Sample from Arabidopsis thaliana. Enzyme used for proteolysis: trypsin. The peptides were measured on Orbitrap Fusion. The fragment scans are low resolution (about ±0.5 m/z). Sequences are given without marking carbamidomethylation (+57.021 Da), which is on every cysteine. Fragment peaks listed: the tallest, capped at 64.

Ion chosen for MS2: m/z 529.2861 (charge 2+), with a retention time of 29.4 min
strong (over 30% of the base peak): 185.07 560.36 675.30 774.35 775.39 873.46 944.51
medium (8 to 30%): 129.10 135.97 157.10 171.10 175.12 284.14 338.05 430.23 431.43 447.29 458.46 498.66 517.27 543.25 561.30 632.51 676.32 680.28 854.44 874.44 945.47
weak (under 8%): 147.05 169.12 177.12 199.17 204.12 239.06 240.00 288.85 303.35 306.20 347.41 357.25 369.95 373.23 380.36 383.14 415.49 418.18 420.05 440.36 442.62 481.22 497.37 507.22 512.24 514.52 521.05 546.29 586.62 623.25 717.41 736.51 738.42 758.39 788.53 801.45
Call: IAVVDEQQR (confidence 99%)
Modified residues: none | Molecular formula: C44H76N14O16 | Calculated monoisotopic mass: 1056.5564 Da | Matched intensity: 61% | Cleavages seen: 7 of 8 | Observed mass: 1056.558 Da | Order not shown by the fragments: none
Matched peaks:
| m/z | ion |
|---|---|
| 774.35 | y6 |
| 873.46 | y7 |
| 675.30 | y5 |
| 185.07 | b2 |
| 944.51 | y8 |
| 775.39 | y6 M+1 |
| 560.36 | y4 |
| 676.32 | y5 M+1 |
| 874.44 | y7 M+1 |
| 157.10 | a2 or y1-H2O |
| 284.14 | b3 |
| 431.43 | y3 |
| 561.30 | y4 M+1 |
| 175.12 | y1 |
| 945.47 | y8 M+1 |
| 543.25 | y4-NH3 |
| 383.14 | b4 |
| 738.42 | b7-NH3 |